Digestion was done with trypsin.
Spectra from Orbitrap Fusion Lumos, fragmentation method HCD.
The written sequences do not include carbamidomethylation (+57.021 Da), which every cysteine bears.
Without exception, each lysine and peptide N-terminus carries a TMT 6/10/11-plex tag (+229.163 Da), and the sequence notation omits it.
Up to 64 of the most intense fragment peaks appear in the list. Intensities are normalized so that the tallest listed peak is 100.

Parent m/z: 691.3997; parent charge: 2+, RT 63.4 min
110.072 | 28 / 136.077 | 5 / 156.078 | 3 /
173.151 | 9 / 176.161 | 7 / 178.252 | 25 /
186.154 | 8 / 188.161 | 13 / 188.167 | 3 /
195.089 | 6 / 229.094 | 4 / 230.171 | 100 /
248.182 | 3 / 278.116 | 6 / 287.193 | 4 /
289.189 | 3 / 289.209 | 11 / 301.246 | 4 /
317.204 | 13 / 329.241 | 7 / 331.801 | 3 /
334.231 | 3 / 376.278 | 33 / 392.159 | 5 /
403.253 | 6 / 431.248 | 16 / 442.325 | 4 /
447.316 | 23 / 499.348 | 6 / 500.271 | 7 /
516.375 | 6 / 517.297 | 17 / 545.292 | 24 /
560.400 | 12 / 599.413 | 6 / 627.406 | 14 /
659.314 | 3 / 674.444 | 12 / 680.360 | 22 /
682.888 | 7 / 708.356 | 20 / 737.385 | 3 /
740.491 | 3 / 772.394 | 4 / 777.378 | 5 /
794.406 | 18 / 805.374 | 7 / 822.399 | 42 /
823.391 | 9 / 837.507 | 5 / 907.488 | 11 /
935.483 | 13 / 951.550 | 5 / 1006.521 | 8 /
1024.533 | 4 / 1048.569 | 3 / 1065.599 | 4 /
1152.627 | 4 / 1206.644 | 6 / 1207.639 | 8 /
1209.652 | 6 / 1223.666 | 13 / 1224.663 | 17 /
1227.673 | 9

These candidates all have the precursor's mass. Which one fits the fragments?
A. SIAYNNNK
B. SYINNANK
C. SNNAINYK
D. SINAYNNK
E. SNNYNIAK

E. b and y ions matched: 4 for A, 4 for B, 8 for C, 4 for D and 14 for E.

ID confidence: 0.99
Explained peaks:
230.17: cleaved tag
822.40: b5
376.28: y1
545.29: b3
447.32: y2
680.36: a4
708.36: b4
794.41: a5
517.30: a3
431.25: b2
935.48: b6
317.20: b1
560.40: y3
674.44: y4
907.49: a6
289.21: a1
1006.52: b7
805.37: b5-NH3
682.89: parent-NH3^2
403.25: a2
392.16: internal NNY
136.08: immonium Y
837.51: y5
951.55: y6
1065.60: y7
1048.57: y7-NH3